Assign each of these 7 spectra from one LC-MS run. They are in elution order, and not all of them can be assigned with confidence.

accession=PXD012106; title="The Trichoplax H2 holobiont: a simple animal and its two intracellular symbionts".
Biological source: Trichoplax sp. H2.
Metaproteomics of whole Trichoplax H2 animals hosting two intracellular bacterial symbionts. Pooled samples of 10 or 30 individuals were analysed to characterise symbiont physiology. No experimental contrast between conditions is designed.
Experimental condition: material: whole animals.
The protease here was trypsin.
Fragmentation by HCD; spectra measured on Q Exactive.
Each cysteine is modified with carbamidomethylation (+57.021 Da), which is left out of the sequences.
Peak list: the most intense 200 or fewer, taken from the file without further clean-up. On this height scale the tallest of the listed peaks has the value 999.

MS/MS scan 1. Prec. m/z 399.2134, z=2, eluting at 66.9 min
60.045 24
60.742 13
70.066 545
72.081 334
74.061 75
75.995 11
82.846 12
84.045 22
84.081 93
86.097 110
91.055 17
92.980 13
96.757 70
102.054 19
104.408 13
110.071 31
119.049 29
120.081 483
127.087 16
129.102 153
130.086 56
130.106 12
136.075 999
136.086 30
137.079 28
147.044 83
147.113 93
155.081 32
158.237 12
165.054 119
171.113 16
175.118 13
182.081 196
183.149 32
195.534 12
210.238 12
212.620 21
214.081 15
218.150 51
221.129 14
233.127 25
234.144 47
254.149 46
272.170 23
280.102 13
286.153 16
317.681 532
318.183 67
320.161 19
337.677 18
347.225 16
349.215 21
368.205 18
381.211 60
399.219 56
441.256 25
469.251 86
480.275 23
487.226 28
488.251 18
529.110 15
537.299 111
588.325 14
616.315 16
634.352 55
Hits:
1. YPGVYAK, confident
Precursor mass error: +0.4 ppm
Measured neutral mass: 796.412 Da
Stretches of unproven order: none
Explained peaks:
m/z 70.066: immonium P
m/z 72.081: immonium V
m/z 84.081: immonium K-NH3
m/z 127.087: int PG-CO
m/z 129.102: y1-H2O
m/z 130.086: y1-NH3
m/z 130.106: y1-H2O iso1
m/z 136.075: immonium Y
m/z 137.079: immonium Y iso1
m/z 147.113: y1
m/z 155.081: int PG
m/z 218.150: y2
m/z 233.127: a2
m/z 254.149: int PGV
m/z 317.681: y6++
m/z 318.183: y6++ iso1
m/z 320.161: int GVY
m/z 381.211: y3
m/z 480.275: y4
m/z 488.251: int PGVYA
m/z 537.299: y5
m/z 634.352: y6

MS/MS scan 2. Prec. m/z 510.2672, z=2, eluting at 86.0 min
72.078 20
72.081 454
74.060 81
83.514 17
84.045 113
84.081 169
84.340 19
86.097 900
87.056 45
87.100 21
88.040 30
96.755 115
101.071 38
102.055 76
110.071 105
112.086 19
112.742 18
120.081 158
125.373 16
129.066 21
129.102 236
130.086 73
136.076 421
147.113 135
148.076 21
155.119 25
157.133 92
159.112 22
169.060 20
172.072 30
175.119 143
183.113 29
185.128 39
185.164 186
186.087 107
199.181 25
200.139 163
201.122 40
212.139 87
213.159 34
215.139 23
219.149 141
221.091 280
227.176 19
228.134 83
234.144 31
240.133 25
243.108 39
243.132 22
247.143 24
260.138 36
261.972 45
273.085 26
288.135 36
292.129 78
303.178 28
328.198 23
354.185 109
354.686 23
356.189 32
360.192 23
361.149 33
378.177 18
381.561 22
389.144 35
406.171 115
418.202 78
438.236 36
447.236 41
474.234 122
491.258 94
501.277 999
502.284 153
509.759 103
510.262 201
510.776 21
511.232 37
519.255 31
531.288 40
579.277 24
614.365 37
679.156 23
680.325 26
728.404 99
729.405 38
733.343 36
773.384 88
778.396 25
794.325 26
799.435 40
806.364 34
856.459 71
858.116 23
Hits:
1. YGANIPGTAR, confident
Precursor mass error: +0.2 ppm
Measured neutral mass: 1018.520 Da
Stretches of unproven order: P6-A9
Explained peaks:
m/z 74.060: immonium T
m/z 86.097: immonium L/I
m/z 87.056: immonium N
m/z 87.100: immonium L/I iso1
m/z 101.071: int GA-CO
m/z 112.086: immonium R-NH3
m/z 129.066: int GA
m/z 136.076: immonium Y
m/z 175.119: y1
m/z 186.087: int AN
m/z 200.139: int NI-CO
m/z 221.091: b2
m/z 228.134: int NI
m/z 243.108: int GAN
m/z 292.129: b3
m/z 356.189: y7-NH3++
m/z 378.177: a4
m/z 389.144: b4-NH3
m/z 406.171: b4
m/z 491.258: a5
m/z 501.277: y5
m/z 502.284: y5 iso1
m/z 519.255: b5
m/z 614.365: y6
m/z 728.404: y7
m/z 729.405: y7 iso1
m/z 799.435: y8
m/z 856.459: y9

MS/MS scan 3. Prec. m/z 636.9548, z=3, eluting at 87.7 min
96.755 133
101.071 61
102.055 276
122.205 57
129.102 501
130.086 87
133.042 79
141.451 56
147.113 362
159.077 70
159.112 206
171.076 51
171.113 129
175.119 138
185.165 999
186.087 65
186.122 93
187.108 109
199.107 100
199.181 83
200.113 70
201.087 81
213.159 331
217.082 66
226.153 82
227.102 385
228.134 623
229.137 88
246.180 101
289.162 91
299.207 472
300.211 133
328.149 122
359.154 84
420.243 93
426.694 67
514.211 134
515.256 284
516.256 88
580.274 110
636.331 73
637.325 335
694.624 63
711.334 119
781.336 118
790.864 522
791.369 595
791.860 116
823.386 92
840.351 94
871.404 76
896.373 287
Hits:
1. VIPETGEASEDSNCSSVK, probable
Precursor mass error: +0.4 ppm
Measured neutral mass: 1907.843 Da
Stretches of unproven order: V1-I2, P3-E10, D11-N13
Explained peaks:
m/z 102.055: immonium E
m/z 129.102: y1-H2O
m/z 130.086: y1-NH3
m/z 133.042: immonium C(cam)
m/z 147.113: y1
m/z 185.165: a2
m/z 213.159: b2
m/z 246.180: y2
m/z 328.149: int PET
m/z 359.154: int TGEA
m/z 420.243: y4
m/z 514.211: int PETGE
m/z 580.274: y5
m/z 896.373: y8

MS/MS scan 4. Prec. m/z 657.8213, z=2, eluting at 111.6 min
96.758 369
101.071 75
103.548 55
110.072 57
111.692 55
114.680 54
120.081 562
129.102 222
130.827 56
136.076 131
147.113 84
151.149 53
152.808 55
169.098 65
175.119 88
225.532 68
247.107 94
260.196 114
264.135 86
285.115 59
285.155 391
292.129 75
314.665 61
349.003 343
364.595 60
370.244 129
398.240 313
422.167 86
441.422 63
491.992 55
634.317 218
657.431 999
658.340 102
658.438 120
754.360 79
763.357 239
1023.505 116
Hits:
1. QYFLEGSNGATK, probable
Precursor mass error: +2.2 ppm
Measured neutral mass: 1313.628 Da
Stretches of unproven order: Q1-Y2, F3-L4, G6-T11
Explained peaks:
m/z 101.071: a1
m/z 120.081: immonium F
m/z 129.102: y1-H2O
m/z 136.076: immonium Y
m/z 147.113: y1
m/z 264.135: a2
m/z 292.129: b2
m/z 422.167: b3-NH3
m/z 634.317: y7
m/z 763.357: y8
m/z 1023.505: y10

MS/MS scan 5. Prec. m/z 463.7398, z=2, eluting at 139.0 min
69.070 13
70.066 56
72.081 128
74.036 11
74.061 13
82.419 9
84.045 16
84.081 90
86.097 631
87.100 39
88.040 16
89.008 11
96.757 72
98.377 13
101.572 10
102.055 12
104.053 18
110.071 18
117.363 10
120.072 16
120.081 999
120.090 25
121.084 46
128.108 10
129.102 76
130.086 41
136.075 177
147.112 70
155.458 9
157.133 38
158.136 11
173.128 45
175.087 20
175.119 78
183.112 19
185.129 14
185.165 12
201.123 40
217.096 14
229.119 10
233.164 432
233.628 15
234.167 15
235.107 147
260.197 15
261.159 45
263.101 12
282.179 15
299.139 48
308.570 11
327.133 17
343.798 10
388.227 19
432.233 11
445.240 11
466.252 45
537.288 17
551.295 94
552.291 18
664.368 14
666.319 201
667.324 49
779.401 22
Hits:
1. FLDYNVR, probable
Precursor mass error: -0.8 ppm
Measured neutral mass: 925.465 Da
Stretches of unproven order: N5-V6
Explained peaks:
m/z 72.081: immonium V
m/z 86.097: immonium L/I
m/z 87.100: immonium L/I iso1
m/z 88.040: immonium D
m/z 120.081: immonium F
m/z 121.084: immonium F iso1
m/z 136.075: immonium Y
m/z 175.119: y1
m/z 201.123: int LD-CO
m/z 229.119: int LD
m/z 233.164: a2
m/z 234.167: a2 iso1
m/z 261.159: b2
m/z 388.227: y3
m/z 551.295: y4
m/z 666.319: y5
m/z 667.324: y5 iso1
m/z 779.401: y6

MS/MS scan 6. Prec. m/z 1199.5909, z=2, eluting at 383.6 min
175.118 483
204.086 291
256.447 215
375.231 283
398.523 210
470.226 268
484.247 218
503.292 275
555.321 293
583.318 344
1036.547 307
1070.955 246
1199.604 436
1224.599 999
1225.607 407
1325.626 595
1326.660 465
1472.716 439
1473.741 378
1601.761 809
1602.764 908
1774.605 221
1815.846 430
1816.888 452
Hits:
1. ALAGGGGVDVEFTGMSDAFIQTVR, probable
Precursor mass error: +1.6 ppm
Measured neutral mass: 2397.167 Da
Stretches of unproven order: A1-G7, D9-V10, F12-T13, G14-M15, S16-I20, T22-V23
Explained peaks:
m/z 175.118: y1
m/z 375.231: y3
m/z 484.247: b7
m/z 503.292: y4
m/z 555.321: a8
m/z 583.318: b8
m/z 1036.547: y9
m/z 1224.599: y11
m/z 1225.607: y11 iso1
m/z 1472.716: y13
m/z 1601.761: y14
m/z 1602.764: y14 iso1
m/z 1815.846: y16

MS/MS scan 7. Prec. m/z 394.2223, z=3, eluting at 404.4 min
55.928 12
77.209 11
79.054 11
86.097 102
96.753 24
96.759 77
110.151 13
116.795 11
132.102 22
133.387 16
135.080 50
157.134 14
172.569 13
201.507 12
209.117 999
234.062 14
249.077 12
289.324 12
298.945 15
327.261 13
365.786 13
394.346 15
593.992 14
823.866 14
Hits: unidentified
Measured neutral mass: 1179.645 Da